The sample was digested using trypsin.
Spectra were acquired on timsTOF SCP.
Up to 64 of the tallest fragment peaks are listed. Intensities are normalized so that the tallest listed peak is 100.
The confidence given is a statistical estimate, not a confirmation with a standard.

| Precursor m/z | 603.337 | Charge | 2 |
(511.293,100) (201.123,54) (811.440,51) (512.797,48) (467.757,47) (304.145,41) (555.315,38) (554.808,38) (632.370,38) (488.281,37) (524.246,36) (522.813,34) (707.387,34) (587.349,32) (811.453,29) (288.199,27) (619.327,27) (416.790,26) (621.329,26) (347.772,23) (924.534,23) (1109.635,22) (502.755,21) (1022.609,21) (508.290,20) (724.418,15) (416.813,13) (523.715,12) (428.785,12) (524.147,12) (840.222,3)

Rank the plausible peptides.
1. PSPISHVAEIR | 99%

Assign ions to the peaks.
| m/z | ion |
|---|---|
| 288.20 | y2 |
| 488.28 | y4 |
| 587.35 | y5 |
| 724.42 | y6 |
| 811.44 | y7 |
| 924.53 | y8 |
| 511.29 | y9++ |
| 554.81 | y10++ |
| 619.33 | b6 |
| 707.39 | y6-NH3 |
| 555.32 | y10++ iso1 |